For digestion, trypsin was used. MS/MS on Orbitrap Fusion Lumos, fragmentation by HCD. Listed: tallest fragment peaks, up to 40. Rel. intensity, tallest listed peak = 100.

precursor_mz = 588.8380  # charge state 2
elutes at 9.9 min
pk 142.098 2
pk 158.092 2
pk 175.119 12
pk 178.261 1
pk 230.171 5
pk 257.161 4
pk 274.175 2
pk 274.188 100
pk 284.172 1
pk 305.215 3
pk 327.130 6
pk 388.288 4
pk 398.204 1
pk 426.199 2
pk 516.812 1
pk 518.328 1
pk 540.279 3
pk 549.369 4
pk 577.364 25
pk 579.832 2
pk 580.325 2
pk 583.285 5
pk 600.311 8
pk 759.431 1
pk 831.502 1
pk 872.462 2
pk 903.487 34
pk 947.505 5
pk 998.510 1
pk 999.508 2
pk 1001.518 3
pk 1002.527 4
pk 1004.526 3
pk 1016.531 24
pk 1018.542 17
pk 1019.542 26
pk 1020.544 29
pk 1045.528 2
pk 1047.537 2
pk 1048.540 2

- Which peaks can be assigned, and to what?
  - 158.092: y1-17
- 175.119: y1
- 257.161: y2-17
- 274.188: y2
- 305.215: tag ion
- 327.130: PGGD internal
- 426.199: PGGDV internal
- 516.812: y7^2
- 549.369: a3
- 577.364: b3
- 579.832: prec-18^2
- 580.325: prec-17^2
- 583.285: y6-17
- 600.311: y6
- 903.487: b7

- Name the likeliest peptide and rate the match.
  * SGK(+304.21)PGGDVR - secure, 98%

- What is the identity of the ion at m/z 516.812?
  Peak at m/z 516.812, assigned y7^2: the last 7 residues (KPGGDVR), charge 2+.

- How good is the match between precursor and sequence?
  The m/z calculates to 588.8364, so the error is +2.7 ppm.

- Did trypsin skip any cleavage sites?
  Missed cleavages: none.